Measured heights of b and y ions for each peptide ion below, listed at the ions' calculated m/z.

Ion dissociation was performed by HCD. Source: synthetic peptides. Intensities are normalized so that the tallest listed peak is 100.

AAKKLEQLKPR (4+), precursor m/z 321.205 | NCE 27
136.589/5 [y2++]
143.081/8 [b2]
175.119/23 [y1]
200.139/8 [b4++]
272.172/97 [y2]
321.203/48 [b6++]
321.208/48 [y5++]
337.882/2 [y8+++]
380.580/34 [y9+++]
385.232/5 [b7++]
385.730/15 [y6++]
400.267/21 [y3]
404.259/73 [y10+++]
441.774/3 [b8++]
442.272/29 [y7++]
506.319/100 [y8++]
512.355/3 [b5]
513.351/18 [y4]
570.367/8 [y9++]
641.398/12 [b6]
641.409/12 [y5]
769.457/5 [b7]
770.452/16 [y6]
883.536/10 [y7]

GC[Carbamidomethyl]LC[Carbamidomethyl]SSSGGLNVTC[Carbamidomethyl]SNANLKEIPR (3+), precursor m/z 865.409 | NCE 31
175.119/14 [y1]
218.059/100 [b2]
272.172/62 [y2]
331.143/34 [b3]
385.256/31 [y3]
491.174/5 [b4]
514.298/28 [y4]
527.804/3 [y9++]
571.320/3 [y10++]
642.393/27 [y5]
651.335/11 [y11++]
701.859/19 [y12++]
751.393/10 [y13++]
755.477/13 [y6]
808.415/16 [y14++]
864.957/7 [y15++]
869.520/19 [y7]
893.467/6 [y16++]
921.978/15 [y17++]
940.557/14 [y8]
965.494/16 [y18++]
1009.010/12 [y19++]
1052.526/18 [y20++]
1054.600/15 [y9]
1132.542/16 [y21++]
1141.632/27 [y10]
1189.084/2 [y22++]
1301.663/32 [y11]
1402.711/63 [y12]
1501.779/17 [y13]
1615.822/13 [y14]

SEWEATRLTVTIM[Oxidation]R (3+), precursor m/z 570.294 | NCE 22
217.082/27 [b2]
403.161/5 [b3]
430.698/5 [b7++]
435.238/2 [y3]
487.241/1 [b8++]
503.297/2 [y8++]
532.204/2 [b4]
536.286/10 [y4]
537.764/6 [b9++]
553.821/8 [y9++]
589.340/27 [y10++]
635.354/10 [y5]
653.861/38 [y11++]
736.402/2 [y6]
746.901/100 [y12++]
973.474/2 [b8]

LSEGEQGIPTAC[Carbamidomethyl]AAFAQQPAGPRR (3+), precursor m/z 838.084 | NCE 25
175.119/1 [y1]
201.123/2 [b2]
327.196/10 [y6++]
330.166/4 [b3]
387.187/4 [b4]
391.225/4 [y7++]
455.254/2 [y8++]
490.773/6 [y9++]
516.230/6 [b5]
564.307/5 [y10++]
599.826/5 [y11++]
635.344/4 [y12++]
644.289/6 [b6]
701.310/2 [b7]
715.359/16 [y13++]
750.878/9 [y14++]
801.402/7 [y15++]
814.394/7 [b8]
849.928/100 [y16++]
1200.080/5 [y23++]